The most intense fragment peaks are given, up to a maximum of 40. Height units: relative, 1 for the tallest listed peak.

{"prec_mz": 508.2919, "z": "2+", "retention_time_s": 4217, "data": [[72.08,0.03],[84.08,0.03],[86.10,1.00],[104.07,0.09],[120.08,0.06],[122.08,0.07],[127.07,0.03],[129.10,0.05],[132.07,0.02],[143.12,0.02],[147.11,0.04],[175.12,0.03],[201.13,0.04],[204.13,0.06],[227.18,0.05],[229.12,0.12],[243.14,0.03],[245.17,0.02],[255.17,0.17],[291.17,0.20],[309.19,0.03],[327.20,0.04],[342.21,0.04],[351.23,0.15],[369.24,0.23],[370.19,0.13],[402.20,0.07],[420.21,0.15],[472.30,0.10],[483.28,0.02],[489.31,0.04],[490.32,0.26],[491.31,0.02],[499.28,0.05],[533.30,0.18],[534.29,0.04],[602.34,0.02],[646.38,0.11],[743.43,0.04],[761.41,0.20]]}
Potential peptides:
* (+27.99)-ILDLIESGK (confidence 85%)
Modified residues: formylation on the N-terminus; Formula: C45H78N10O16; Precursor error: +9.4 ppm; Intensity explained: 67%; Cleavages seen: 7 of 8; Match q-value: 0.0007; Order not fixed by the main ion series: I1-L2
Marked peaks: [(84.08, "imm(K-NH3)"), (86.10, "imm(L/I)"), (129.10, "y1-H2O"), (147.11, "y1"), (201.13, "int. LD-CO"), (204.13, "y2"), (227.18, "a2"), (229.12, "int. LD"), (243.14, "int. IE"), (255.17, "b2"), (291.17, "y3"), (342.21, "a3"), (370.19, "b3"), (402.20, "y4-H2O"), (420.21, "y4"), (483.28, "b4"), (499.28, "precursor-H2O++"), (533.30, "y5"), (646.38, "y6"), (761.41, "y7")]

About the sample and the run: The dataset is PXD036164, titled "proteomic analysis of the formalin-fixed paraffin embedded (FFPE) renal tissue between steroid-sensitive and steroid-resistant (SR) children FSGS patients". The sample comes from Homo sapiens. Recorded for this sample: material: kidney biopsy, formalin-fixed paraffin-embedded; clinical group: focal segmental glomerulosclerosis (children). Digestion enzyme: trypsin. Acquisition: HCD on Q Exactive HF.